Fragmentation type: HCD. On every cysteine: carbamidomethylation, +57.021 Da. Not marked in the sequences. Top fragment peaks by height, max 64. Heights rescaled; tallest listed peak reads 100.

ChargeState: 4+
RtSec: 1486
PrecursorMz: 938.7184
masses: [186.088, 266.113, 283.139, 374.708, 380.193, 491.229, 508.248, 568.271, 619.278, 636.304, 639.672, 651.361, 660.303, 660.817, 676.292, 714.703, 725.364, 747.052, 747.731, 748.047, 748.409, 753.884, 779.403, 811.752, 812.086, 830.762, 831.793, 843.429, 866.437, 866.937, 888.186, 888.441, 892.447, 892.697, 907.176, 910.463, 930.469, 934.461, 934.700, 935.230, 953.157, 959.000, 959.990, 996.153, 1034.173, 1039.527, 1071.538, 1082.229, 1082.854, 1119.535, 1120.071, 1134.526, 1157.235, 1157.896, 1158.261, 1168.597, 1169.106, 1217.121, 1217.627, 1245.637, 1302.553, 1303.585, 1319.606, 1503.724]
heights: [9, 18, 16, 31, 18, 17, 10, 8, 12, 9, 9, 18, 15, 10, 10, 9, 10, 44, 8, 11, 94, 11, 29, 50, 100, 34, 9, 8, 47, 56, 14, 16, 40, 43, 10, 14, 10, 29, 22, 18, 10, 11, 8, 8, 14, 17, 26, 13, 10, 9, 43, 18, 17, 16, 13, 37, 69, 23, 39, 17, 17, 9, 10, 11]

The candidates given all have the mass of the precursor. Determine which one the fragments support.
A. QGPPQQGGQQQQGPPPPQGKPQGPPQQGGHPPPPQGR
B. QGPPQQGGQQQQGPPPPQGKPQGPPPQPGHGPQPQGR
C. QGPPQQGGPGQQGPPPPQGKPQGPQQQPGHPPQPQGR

A

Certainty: confident, 99%
Annotated peaks: 812.086 (y24 3+ isotope), 748.409 (y7), 1169.106 (y23 2+ isotope), 866.937 (y17 2+ isotope), 811.752 (y24 3+), 866.437 (y17 2+), 747.052 (y22 3+), 892.697 (y35 4+ isotope), 1120.071 (y22 2+), 892.447 (y35 4+), 1217.627 (y24 2+ isotope), 1168.597 (y23 2+), 830.762 (y25 3+), 374.708 (y7 2+), 934.461 (parent-NH3 4+), 779.403 (y23 3+), 1071.538 (y21 2+), 1217.121 (y24 2+), 380.193 (b4), 651.361 (y6), 1134.526 (b11), 266.113 (b3-NH3), 1157.235 (y34 3+), 1245.637 (y25 2+), 1039.527 (y31 3+), 491.229 (b5-NH3), 283.139 (b3), 1082.229 (y32 3+), 619.278 (b6-NH3), 959.000 (y19 2+), 753.884 (y15 2+), 676.292 (b7-NH3), 1319.606 (b13), 508.248 (b5), 725.364 (y14 2+), 930.469 (y18 2+), 636.304 (b6), 186.088 (b2), 639.672 (y19 3+), 714.703 (y21 3+)